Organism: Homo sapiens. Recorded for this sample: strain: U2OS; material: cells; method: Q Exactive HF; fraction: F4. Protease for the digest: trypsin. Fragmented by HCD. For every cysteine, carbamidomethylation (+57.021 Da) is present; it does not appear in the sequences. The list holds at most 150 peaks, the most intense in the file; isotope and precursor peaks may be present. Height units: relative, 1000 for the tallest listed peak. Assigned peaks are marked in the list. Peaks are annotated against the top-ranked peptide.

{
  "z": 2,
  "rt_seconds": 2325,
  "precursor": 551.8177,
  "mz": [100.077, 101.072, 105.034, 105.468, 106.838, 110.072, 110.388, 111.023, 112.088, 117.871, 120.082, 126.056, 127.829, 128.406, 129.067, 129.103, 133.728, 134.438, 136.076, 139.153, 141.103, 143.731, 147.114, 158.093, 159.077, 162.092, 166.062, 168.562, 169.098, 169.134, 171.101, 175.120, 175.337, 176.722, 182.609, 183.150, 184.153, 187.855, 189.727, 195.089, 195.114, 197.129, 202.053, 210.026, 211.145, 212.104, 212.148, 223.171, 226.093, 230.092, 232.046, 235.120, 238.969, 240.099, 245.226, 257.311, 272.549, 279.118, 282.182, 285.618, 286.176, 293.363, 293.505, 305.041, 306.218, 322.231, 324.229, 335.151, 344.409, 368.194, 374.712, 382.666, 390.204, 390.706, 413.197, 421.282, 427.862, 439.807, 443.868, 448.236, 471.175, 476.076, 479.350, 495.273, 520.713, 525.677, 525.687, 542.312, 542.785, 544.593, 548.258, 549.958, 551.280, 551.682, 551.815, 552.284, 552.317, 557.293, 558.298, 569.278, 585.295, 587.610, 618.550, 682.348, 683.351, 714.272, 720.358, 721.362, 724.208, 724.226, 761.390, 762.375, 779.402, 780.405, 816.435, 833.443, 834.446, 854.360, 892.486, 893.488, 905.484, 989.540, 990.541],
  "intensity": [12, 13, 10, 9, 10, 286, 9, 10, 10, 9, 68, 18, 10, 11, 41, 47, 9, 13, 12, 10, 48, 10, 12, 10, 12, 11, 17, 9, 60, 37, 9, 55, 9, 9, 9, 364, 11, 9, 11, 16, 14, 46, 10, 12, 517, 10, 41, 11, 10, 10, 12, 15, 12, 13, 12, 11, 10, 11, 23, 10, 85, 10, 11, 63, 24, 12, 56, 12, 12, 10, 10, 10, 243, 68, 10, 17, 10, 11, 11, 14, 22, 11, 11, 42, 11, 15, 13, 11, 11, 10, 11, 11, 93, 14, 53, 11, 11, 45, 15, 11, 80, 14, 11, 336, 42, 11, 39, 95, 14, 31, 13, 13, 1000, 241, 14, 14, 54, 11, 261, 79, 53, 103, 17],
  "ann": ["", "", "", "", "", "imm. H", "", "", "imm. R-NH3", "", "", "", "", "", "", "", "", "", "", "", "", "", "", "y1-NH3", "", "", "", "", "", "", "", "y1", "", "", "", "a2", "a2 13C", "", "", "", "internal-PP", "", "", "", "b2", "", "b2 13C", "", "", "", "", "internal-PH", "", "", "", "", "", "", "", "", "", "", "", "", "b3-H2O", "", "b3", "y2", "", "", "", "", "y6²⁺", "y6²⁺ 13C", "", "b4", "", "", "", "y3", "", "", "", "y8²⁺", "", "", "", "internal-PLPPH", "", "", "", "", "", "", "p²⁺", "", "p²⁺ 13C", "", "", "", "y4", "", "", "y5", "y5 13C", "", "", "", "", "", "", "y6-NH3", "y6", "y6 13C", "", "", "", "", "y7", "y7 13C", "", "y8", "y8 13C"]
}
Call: IPLPPHLCR
Confidence in the match: very strong
Intensity explained: 69%; Bond coverage: 8 of 8; Protein match: Prickle planar cell polarity protein 3 (PRICKLE3, O43900); Species: Homo sapiens; Observed mass: 1101.621 Da